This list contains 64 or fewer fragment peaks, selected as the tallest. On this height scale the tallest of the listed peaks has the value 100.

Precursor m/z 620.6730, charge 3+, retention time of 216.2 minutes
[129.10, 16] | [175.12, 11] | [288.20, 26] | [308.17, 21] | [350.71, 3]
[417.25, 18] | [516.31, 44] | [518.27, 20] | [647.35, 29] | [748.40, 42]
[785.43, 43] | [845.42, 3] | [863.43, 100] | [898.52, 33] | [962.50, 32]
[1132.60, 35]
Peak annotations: y7 at 863.43, y4 at 516.31, b8 at 785.43, y6 at 748.40, y10 at 1132.60, b9 at 898.52, y8 at 962.50, y5 at 647.35, y2 at 288.20, b6²⁺ at 308.17, b5 at 518.27, y3 at 417.25, y1 at 175.12, y7-H2O at 845.42
Suggested sequence: FKAGNPLGLVDTMVELR (99%)
Calculated mass: 1858.9975 Da; Error: -0.2 ppm; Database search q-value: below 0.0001; From protein: Flagellar brake protein YcgR (ycgR, Q88EQ6); Position in protein: 184-200; Measured neutral mass: 1858.997 Da; Residues whose order the peaks leave open: F1-N5

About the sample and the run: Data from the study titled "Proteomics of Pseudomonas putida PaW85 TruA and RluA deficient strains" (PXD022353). Sample source (organism): Pseudomonas putida KT2440. Sample conditions: strain: PaW85 (KT2440 isogenic); material: whole cells; genotype: truA deletion; medium: M9 glucose + casamino acids; time: mid-log phase. Digestion of the proteins employed trypsin. Instrument | LTQ Orbitrap XL.